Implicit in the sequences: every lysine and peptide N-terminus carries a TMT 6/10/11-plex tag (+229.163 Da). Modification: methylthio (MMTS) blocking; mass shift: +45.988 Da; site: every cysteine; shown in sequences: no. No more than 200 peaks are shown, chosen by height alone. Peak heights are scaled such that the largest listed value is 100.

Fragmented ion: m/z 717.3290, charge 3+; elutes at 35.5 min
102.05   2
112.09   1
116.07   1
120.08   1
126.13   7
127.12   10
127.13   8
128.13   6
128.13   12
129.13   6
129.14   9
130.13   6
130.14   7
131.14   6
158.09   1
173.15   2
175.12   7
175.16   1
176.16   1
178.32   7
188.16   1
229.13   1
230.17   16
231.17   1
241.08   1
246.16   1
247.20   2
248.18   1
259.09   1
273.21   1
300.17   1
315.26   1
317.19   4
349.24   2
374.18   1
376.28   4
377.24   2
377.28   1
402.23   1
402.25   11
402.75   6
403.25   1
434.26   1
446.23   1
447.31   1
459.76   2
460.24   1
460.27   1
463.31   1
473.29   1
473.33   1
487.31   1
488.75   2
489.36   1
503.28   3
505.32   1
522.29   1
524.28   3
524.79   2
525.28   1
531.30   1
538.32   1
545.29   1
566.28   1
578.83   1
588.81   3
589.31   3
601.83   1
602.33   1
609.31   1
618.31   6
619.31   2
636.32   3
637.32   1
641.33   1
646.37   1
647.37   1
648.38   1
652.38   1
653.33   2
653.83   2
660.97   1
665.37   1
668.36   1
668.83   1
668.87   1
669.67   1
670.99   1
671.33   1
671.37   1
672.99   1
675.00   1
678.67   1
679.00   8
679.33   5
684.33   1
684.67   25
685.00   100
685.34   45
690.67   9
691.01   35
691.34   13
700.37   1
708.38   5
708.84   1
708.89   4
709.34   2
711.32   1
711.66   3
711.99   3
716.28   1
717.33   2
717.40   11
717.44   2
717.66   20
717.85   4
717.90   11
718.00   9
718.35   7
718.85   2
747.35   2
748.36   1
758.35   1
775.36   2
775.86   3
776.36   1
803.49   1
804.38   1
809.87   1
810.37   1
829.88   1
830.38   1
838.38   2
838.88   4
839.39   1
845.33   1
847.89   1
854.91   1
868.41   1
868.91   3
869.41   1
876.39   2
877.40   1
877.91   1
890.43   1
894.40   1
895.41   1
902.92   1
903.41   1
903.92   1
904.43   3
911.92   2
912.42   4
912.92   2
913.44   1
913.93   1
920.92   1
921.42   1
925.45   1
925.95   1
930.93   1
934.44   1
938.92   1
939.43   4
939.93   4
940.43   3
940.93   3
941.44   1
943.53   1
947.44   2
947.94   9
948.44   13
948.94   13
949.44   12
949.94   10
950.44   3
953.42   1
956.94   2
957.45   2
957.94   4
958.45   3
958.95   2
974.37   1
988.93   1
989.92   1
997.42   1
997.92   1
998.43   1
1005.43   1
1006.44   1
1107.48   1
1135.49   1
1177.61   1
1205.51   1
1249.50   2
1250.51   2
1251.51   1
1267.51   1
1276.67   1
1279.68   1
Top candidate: FGS[Phospho]DEEEEDKEAAR
Match probability: 99%
Molecular formula: C81[13C]8H139N20[15N]2O37P | Calculated monoisotopic mass: 2148.9618 Da | Precursor mass error: +1.6 ppm | Intensity explained: 32% | Cleavages seen: 12 of 13 | Protein: Elongation factor 1-delta (Eef1d, P57776) | Measured neutral mass: 2148.965 Da | Specificity: one end was not made by the enzyme | Residues the ladder does not order: D4-E5
Annotated peaks: parent-H3PO4^3 684.67, cleaved tag 230.17, tag reporter 128.13, y5^2 402.25, tag reporter 127.12, tag reporter 129.14, tag reporter 127.13, tag reporter 130.14, tag reporter 126.13, y1 175.12, tag reporter 129.13, tag reporter 131.14, tag reporter 130.13, tag reporter 128.13, b4-H3PO4 618.31, y5^2 isotope 402.75, y3 317.19, parent-NH3^3 isotope 711.99, y7^2 524.28, parent-NH3^3 711.66, y11^2 isotope 775.86, y8^2 588.81, y8^2 isotope 589.31, b3-H3PO4 503.28, b5-H3PO4 747.35, y9^2 isotope 653.83, y9^2 653.33, b6-H3PO4 876.39, b4-H3PO4 isotope 619.31, y11^2 775.36, b9-H3PO4 isotope 1250.51, imm E 102.05, y6^2 459.76, a1 349.24, y7^2 isotope 524.79, y13-H3PO4^2 838.38, b9-H3PO4 1249.50, b1 377.24, parent^3 717.33, b11-H3PO4^2 868.41, y6^2 isotope 460.27, y5 803.49, b2 434.26, b6-H3PO4 isotope 877.40, b7-H3PO4 1005.43, y1-NH3 158.09, y12-H3PO4^2 isotope 810.37, b12-H3PO4^2 903.92, b7-H3PO4 isotope 1006.44, internal-EDK 602.33, b6 974.37, y11^2 2nd isotope 776.36, cleaved tag isotope 231.17, y12-H3PO4^2 809.87, imm R-NH3 112.09, y2-NH3 229.13, imm F 120.08, y10-H2O^2 708.84, y2 246.16, y7^2 2nd isotope 525.28, b9-H3PO4 2nd isotope 1251.51, y4 446.23, parent-H2O^3 711.32, y3-NH3 300.17, b5 845.33, b5-H3PO4 isotope 748.36, y5^2 2nd isotope 403.25

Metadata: Sample organism: Mus musculus. Peptides were produced with trypsin as the protease. Acquired on Orbitrap Fusion Lumos.